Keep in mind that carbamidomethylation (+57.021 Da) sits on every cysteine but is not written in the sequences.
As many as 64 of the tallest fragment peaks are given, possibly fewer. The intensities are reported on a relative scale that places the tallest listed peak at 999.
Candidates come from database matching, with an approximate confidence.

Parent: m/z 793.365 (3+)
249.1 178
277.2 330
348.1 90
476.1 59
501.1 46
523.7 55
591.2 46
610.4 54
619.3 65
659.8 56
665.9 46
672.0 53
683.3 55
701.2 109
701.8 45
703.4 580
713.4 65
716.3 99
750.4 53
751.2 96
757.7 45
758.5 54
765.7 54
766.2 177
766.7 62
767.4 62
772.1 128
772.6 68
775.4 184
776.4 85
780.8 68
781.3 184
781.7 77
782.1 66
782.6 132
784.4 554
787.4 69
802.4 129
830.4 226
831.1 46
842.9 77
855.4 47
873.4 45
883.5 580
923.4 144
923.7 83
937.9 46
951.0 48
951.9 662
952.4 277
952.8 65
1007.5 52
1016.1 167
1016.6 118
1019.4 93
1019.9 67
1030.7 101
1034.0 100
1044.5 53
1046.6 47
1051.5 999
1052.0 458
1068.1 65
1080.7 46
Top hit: FEAQGWEVLTVDGHDM[Oxidation]EAVTK (99%)
Molecular formula: C104H156N26O36S; Theoretical neutral mass: 2377.0896 Da; Cleavages seen: 9 of 20; From protein: Transketolase (AB1Y20_001619, A0AB34K965); Taxon: Prymnesium parvum; Observed mass: 2377.073 Da; Residues the ladder does not order: F1-E2, W6-E7, T10-D15, M16-A18, V19-K21
Annotated peaks:
- 1051.5: y19^2+
- 951.9: y17^2+
- 277.2: b2
- 830.4: y15^2+ or b7-H2O
- 249.1: a2
- 766.2: y14^2+
- 1016.1: y18^2+
- 923.4: y16^2+
- 1016.6: b18^2+
- 701.2: b6-H2O
- 716.3: y13^2+
- 348.1: b3
- 842.9: b15^2+
- 476.1: b4
- 659.8: y12^2+

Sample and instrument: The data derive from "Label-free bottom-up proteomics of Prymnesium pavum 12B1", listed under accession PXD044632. Organism(s): Prymnesium parvum. Recorded for this sample: strain: 12B1; material: lyophilized cell pellet; extract: tryptic peptides (urea/SDS lysate). Digestion of the proteins employed trypsin. Fragment spectra were generated by CID and measured on Orbitrap Fusion. Fragment masses are of low resolution, good to about 0.5 m/z.